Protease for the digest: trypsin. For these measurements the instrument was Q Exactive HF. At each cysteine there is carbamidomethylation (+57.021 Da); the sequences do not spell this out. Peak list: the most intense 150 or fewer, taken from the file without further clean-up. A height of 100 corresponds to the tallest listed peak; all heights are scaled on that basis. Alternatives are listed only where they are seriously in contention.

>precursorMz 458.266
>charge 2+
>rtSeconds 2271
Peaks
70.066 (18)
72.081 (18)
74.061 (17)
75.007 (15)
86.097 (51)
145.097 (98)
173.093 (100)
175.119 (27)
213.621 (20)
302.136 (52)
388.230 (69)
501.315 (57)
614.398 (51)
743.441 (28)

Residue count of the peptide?
A total of 9 residues.

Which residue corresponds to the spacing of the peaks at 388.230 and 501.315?
gap=113.085; residue=leucine or isoleucine (L/I); residue mass=113.084

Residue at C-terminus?
R, arginine.

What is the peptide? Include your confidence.
TAELIAAAR (confidence 0.99)

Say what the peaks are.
{"175.119": "y1", "388.230": "y4", "501.315": "y5", "614.398": "y6", "743.441": "y7", "173.093": "b2", "302.136": "b3", "74.061": "a1", "145.097": "a2", "86.097": "imm. L/I"}

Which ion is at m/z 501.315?
The peak at m/z 501.315 is assigned to y5, which represents the last 5 residues (IAAAR), charge 1+.